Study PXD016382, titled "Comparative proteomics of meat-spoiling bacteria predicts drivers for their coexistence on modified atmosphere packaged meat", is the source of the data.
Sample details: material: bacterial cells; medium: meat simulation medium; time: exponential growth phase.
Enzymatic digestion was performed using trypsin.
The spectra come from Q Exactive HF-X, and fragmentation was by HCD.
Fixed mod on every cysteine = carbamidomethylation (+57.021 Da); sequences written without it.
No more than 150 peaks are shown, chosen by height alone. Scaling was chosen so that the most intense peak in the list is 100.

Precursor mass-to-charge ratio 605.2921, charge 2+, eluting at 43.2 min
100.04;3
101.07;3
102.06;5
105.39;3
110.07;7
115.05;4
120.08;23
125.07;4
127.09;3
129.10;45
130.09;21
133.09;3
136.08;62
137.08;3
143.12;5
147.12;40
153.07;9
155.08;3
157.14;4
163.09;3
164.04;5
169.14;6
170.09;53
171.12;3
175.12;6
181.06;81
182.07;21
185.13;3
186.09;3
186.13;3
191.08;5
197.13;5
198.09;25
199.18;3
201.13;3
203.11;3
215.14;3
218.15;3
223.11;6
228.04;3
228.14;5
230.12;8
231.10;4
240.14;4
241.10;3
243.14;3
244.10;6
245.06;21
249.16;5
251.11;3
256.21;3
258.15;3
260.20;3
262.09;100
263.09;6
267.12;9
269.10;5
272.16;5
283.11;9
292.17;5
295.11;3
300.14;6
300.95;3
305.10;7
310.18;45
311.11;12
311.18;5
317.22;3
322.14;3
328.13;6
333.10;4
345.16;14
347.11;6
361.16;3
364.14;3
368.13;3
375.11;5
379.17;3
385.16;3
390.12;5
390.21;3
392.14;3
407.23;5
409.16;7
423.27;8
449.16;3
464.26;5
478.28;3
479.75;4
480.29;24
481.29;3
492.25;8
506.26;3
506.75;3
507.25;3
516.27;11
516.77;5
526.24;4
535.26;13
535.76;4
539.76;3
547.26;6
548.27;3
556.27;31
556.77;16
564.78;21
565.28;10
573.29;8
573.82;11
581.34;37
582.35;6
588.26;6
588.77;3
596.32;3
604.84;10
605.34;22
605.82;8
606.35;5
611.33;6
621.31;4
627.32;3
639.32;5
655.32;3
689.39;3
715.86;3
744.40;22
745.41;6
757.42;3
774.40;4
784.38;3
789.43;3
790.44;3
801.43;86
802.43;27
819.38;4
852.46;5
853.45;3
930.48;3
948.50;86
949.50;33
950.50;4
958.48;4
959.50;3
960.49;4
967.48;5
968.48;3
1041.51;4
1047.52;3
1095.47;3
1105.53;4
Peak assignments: 147.12 [y(1) +K]; 310.18 [y(2) +Y]; 423.27 [y(3) +L]; 480.29 [y(4) +G]; 581.34 [y(5) +T]; 744.40 [y(6) +Y]; 801.43 [y(7) +G]; 948.50 [y(8) +F]; 262.09 [b(2) +NM(+15.99)]; 409.16 [b(3) +F]; 129.10 [y(1)-H2O]; 130.09 [y(1)-NH3]; 292.17 [y(2)-H2O]; 930.48 [y(8)-H2O]; 539.76 [y(9)-NH3++]; 198.09 [b(2)-CH4SO]; 245.06 [b(2)-NH3]; 345.16 [b(3)-CH4SO]; 392.14 [b(3)-NH3]; 449.16 [b(4)-NH3]; 573.29 [precursor-CH4SO++]; 143.12 [internal GL-CO]; 171.12 [internal GL]; 267.12 [internal M(+15.99)F-CO]; 272.16 [internal TGL]; 295.11 [internal M(+15.99)F]; 322.14 [internal GYT]; 379.17 [internal GYTG]; 120.08 [imm F]; 136.08 [imm Y]; 137.08 [imm Y M+1]; 263.09 [b(2) M+1]; 311.18 [y(2) M+1]; 481.29 [y(4) M+1]; 745.41 [y(6) M+1]; 802.43 [y(7) M+1]; 949.50 [y(8) M+1]; 950.50 [y(8) M+2]
Plausible peptides:
1) NM(+15.99)FGYTGLYK (very strong, 99%)
PTMs: oxidation on M2 | Calculated monoisotopic mass: 1208.5536 Da | Bonds covered: 8 of 9 | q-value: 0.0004 | Neutral mass: 1208.570 Da | Order not fixed by the main ion series: N1-M2